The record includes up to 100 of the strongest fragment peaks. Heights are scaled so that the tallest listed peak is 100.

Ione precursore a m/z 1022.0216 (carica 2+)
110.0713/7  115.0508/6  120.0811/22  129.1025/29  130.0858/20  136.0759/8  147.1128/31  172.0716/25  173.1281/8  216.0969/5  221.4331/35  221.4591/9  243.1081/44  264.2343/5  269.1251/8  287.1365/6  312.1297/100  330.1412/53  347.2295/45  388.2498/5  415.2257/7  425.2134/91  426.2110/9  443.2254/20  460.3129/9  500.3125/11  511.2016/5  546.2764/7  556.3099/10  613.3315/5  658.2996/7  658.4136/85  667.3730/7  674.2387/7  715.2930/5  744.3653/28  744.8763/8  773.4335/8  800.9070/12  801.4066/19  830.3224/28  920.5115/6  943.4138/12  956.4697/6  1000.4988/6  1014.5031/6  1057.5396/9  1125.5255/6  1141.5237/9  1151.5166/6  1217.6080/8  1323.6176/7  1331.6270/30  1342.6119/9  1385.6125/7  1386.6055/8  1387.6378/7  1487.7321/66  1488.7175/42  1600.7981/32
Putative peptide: (carb)-AGASIIGVNC(cam)HFDPTISLK, probability 0.99
Mods: carbamylation on the N-terminus and carbamidomethylation on C10 | Formula: C89H143N25O28S | Calculated mass: 2042.0255 Da | Precursor mass error: +1.5 ppm | Explained intensity: 73% | Backbone bonds with an ion: 15 of 18 | Source protein: Betaine--homocysteine S-methyltransferase 1 (BHMT, Q93088) | Position in protein: 208-226 | Species: Homo sapiens | Residues the ladder does not order: C10-H11, P14-T15, S17-L18
Annotated peaks: imm. H (110.0713), b1 (115.0508), imm. F (120.0811), y1-H2O (129.1025), y1-NH3 (130.0858), y1 (147.1128), b2 (172.0716), internal GAS (216.0969), b3 (243.1081), b4-H2O (312.1297), b4 (330.1412), y3 (347.2295), b5-H2O (425.2134), b5 (443.2254), y4 (460.3129), b6 (556.3099), b7 (613.3315), y6 (658.4136), y13++ (744.3653), y7 (773.4335), y14++ (800.9070), y14++ 13C (801.4066), y8 (920.5115), y10 (1217.6080), y11 (1331.6270), b13 (1385.6125), b13 13C (1386.6055), y13 (1487.7321), y14 (1600.7981)

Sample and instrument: The sample was prepared from Homo sapiens. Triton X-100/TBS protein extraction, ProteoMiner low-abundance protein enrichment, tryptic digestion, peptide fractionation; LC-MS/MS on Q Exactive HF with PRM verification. Sample conditions: material: liver tissue; method: LC-MS/MS, Q Exactive HF. The protein sample was treated with trypsin for digestion. Which fragmentation method? HCD.